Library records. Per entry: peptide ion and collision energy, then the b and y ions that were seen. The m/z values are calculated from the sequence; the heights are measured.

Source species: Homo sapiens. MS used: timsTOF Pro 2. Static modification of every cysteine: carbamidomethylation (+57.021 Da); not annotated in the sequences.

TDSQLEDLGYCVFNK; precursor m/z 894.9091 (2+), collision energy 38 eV
217.082; 23 = b2
261.156; 42 = y2
304.114; 26 = b3
408.224; 48 = y3
432.173; 96 = b4
507.293; 55 = y4
545.257; 73 = b5
667.323; 27 = y5
674.299; 44 = b6
789.326; 26 = b7
830.387; 28 = y6
887.408; 100 = y7
902.410; 45 = b8
959.432; 48 = b9
1000.492; 5 = y8
1115.519; 54 = y9
1122.495; 26 = b10
1244.562; 46 = y10
1282.526; 24 = b11
1357.646; 5 = y11
1381.594; 14 = b12
1642.705; 17 = b14

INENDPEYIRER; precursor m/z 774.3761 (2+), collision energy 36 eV
471.220; 68 = b4
586.247; 100 = b5
736.410; 47 = y5
812.342; 90 = b7
962.505; 73 = y7
1191.575; 36 = y9
1320.618; 73 = y10
1373.633; 73 = b11

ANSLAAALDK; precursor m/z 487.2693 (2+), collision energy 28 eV
186.087; 16 = b2
262.140; 11 = y2
273.119; 21 = b3
375.224; 26 = y3
386.203; 9 = b4
446.261; 23 = y4
457.241; 10 = b5
517.298; 23 = y5
528.278; 27 = b6
588.335; 100 = y6
599.315; 9 = b7
701.419; 44 = y7
788.451; 66 = y8
902.494; 16 = y9